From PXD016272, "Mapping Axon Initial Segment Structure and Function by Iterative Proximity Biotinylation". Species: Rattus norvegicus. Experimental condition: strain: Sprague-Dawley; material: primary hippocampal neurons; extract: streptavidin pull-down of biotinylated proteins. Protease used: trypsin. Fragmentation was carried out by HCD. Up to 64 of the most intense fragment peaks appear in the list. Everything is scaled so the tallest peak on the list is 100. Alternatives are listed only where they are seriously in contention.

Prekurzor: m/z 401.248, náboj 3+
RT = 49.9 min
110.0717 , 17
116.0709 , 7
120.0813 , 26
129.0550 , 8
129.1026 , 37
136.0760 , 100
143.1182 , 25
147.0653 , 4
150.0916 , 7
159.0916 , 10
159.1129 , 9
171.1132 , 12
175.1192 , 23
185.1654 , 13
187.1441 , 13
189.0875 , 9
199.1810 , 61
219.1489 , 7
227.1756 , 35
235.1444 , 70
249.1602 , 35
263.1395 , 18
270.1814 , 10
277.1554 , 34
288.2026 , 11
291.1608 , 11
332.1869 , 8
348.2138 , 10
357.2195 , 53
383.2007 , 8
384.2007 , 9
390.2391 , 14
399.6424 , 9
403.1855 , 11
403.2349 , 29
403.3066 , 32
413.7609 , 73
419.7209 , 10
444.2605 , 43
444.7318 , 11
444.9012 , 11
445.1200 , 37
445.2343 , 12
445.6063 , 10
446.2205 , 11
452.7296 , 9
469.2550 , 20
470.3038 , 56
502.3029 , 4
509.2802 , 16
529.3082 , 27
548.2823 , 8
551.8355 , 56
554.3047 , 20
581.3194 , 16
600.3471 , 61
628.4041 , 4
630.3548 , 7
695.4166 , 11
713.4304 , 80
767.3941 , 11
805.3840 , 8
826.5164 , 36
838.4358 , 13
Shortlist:
* VYIILAKPER - 99%
Mods: none; Monoisotopic mass: 1200.7230 Da; Explained intensity: 58%; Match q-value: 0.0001; Protein's organism: Rattus norvegicus; Observed mass: 1200.722 Da; Order taken from the database: K7-E9
Peak labels:
Imm-Y 136.0760
y1 175.1192
int. II-CO 199.1810
int. II 227.1756
a2 235.1444
int. YI-CO 249.1602
b2 263.1395
int. YI 277.1554
y6-H2O^2+ 348.2138
y6^2+ 357.2195
y3-H2O 383.2007
int. YII 390.2391
y7^2+ 413.7609
y8^2+ 470.3038
y4 529.3082
y9^2+ 551.8355
y5 600.3471
y6-H2O 695.4166
y6 713.4304
y7 826.5164